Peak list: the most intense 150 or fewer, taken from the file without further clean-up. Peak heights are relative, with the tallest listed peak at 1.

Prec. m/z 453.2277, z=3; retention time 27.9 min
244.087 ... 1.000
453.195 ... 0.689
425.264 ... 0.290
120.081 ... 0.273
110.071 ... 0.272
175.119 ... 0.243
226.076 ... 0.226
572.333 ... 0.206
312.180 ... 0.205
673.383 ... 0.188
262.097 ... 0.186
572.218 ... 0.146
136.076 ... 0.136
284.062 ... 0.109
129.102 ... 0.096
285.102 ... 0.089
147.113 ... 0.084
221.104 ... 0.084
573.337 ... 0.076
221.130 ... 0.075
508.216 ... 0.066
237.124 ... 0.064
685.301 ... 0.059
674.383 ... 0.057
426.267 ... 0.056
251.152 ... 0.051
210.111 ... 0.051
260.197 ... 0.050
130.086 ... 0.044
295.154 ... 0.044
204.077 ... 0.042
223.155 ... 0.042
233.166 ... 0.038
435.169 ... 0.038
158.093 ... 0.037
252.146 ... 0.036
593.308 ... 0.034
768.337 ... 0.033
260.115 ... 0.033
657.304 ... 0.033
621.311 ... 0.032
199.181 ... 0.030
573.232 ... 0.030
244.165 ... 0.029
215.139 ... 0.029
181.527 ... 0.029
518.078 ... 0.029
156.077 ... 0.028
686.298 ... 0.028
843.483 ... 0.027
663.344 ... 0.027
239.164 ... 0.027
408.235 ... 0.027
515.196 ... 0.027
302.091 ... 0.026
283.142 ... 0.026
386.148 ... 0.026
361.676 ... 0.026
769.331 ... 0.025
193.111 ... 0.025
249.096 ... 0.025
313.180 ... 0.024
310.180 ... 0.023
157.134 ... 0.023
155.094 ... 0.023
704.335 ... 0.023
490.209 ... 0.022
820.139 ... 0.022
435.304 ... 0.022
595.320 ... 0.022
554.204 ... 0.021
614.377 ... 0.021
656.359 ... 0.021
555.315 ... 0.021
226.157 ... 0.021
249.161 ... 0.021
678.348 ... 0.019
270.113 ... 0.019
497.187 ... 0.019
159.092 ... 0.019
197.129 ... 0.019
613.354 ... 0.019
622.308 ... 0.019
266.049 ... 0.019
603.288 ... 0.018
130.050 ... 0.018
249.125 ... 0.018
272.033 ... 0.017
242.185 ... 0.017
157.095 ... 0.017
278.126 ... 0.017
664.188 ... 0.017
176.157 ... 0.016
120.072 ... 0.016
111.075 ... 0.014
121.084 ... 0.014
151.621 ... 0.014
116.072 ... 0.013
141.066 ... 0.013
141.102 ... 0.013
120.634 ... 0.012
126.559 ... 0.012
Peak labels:
175.119 → y1
312.180 → y2
425.264 → y3
572.333 → y4
673.383 → y5
843.483 → y7
285.102 → b2
386.148 → b3
515.196 → b4
572.218 → b5
685.301 → b6
158.093 → y1-NH3
295.154 → y2-NH3
408.235 → y3-NH3
555.315 → y4-NH3
656.359 → y5-NH3
221.104 → b2-CH4SO
497.187 → b4-H2O
249.096 → b4-H2O++
508.216 → b5-CH4SO
554.204 → b5-H2O
768.337 → b7-H2O
657.304 → a6
110.071 → imm H
120.081 → imm F
111.075 → imm H isotope
121.084 → imm F isotope
313.180 → y2 isotope
426.267 → y3 isotope
573.337 → y4 isotope
674.383 → y5 isotope
686.298 → b6 isotope
Match: HM[Oxidation]TEGLTFLHR
ID confidence: 0.99
Molecular formula: C59H92N18O17S
Cleavages seen: 9 of 10
Source protein: Sterile20-like kinase, isoform B (Slik, Q9W179)

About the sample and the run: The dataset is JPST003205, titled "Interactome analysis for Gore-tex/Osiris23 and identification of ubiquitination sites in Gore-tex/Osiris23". Organism(s): Drosophila melanogaster. Sample details: strain: Schneider 2 (S2) cells; material: cultured cells; medium: Sf-900II serum-free medium. Peptides were produced with trypsin as the protease.